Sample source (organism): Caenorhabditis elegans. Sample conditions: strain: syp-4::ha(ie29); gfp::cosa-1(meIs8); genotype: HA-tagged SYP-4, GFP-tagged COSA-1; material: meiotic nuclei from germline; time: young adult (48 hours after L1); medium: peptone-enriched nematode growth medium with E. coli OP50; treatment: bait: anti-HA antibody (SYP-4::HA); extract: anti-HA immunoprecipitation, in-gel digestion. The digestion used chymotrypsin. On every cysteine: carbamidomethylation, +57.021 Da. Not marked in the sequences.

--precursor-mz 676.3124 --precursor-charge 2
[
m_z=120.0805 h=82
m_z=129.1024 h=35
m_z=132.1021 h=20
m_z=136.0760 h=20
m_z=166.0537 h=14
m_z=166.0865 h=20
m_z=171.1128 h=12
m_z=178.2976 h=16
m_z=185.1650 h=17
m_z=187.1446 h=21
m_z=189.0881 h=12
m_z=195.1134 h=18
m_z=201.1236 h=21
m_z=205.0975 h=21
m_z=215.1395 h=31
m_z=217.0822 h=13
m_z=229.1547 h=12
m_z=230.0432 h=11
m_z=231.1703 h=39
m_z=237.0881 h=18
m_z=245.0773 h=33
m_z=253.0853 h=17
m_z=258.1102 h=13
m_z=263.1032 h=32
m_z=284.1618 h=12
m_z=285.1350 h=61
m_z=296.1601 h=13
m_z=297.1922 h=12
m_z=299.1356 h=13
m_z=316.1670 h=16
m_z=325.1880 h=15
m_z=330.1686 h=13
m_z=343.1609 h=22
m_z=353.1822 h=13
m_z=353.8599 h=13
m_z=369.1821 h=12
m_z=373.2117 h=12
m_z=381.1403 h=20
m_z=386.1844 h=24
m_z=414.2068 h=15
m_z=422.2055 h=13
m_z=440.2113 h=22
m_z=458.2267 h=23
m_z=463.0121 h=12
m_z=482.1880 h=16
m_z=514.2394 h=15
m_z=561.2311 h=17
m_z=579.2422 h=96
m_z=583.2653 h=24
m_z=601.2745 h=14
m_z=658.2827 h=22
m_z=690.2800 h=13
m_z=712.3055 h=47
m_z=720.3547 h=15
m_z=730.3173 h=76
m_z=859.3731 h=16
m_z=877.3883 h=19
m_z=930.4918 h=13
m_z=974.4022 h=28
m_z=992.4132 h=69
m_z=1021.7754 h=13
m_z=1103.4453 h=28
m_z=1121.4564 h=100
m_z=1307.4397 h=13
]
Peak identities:
132.1021,y1
231.1703,y2
285.1350,b2
386.1844,b3
514.2394,b5
601.2745,b6
730.3173,b7
877.3883,b8
992.4132,b9
1121.4564,b10
561.2311,b10++
583.2653,b6-H2O
712.3055,b7-H2O
859.3731,b8-H2O
974.4022,b9-H2O
1103.4453,b10-H2O
189.0881,int. SE-CO
217.0822,int. SE
245.0773,int. DE
263.1032,int. FD
120.0805,F immonium
Call: FHTAGSEFDEVL
Confidence in the match: secure
Formula: C61H86N14O21; Precursor mass error: +0.8 ppm; Intensity explained: 49%; Backbone bonds with an ion: 9 of 11; From protein: ATP-dependent zinc metalloprotease YME1 homolog (ymel-1, P54813); Protein positions: 310-321; Organism: Caenorhabditis elegans